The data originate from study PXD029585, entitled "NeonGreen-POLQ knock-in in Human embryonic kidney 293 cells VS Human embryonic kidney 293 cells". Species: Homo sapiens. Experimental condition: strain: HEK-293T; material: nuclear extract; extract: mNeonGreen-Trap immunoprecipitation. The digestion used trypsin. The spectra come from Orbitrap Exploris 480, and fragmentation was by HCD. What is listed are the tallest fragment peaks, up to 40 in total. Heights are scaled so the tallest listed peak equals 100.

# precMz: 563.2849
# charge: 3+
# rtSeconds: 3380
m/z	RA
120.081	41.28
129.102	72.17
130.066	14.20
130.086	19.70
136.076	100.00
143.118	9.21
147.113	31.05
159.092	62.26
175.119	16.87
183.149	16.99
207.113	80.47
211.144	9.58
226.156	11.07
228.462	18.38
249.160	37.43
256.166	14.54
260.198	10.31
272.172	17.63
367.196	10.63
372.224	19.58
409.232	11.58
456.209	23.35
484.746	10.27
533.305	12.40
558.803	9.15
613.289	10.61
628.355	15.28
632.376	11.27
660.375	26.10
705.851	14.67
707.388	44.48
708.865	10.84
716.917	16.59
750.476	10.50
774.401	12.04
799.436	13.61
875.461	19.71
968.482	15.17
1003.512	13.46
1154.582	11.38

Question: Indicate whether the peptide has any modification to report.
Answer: None.

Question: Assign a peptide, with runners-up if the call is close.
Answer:
* DGVWNLQNEVTKER, probability 0.99

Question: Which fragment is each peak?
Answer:
- 159.092: W immonium
- 175.119: y1
- 533.305: y4
- 558.803: y9 2+
- 632.376: y5
- 708.865: y11 2+
- 875.461: y7
- 1003.512: y8

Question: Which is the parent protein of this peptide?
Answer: Pre-mRNA-processing-splicing factor 8 (PRPF8, Q6P2Q9), residues 1211 to 1224.

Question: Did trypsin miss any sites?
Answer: 1, namely after K12.